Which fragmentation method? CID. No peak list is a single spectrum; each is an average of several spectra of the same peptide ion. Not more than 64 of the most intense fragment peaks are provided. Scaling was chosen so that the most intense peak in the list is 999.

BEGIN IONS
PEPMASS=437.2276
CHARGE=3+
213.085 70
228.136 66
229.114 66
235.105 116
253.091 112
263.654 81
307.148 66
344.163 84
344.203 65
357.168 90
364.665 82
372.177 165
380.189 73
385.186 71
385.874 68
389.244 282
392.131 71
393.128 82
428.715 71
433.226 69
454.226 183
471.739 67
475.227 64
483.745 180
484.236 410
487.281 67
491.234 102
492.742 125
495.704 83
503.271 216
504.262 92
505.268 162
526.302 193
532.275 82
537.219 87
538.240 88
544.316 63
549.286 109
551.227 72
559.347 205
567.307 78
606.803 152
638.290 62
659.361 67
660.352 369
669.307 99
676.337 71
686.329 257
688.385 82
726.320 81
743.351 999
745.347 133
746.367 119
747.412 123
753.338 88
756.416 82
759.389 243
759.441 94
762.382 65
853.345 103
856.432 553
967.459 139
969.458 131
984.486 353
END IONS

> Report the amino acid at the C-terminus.
R (arginine).

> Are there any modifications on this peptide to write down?
Yes, it is modified: carbamidomethylation on C7.

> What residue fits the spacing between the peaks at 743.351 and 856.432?
Delta = 113.081; match: leucine or isoleucine (L/I) (residue mass 113.084).

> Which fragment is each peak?
b2 at 213.085 | internal DI at 229.114 | y4^2 at 263.654 | internal DIQ at 357.168 | y6^2 at 372.177 | y3 at 389.244 | y7^2 at 428.715 | b4 at 454.226 | y8-H2O^2 at 483.745 | y8-NH3^2 at 484.236 | y8^2 at 492.742 | y4 at 526.302 | y9^2 at 549.286 | b5 at 567.307 | y10^2 at 606.803 | y5-NH3 at 669.307 | y5 at 686.329 | y6-NH3 at 726.320 | y6 at 743.351 | y7 at 856.432 | y8-NH3 at 967.459 | y8 at 984.486

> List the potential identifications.
PDIQLGC[Carbamidomethyl]HTIR
Confidence in the match: 99%

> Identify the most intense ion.
The ion y6 accounts for m/z 743.351: the last 6 residues (GCHTIR), charge 1+.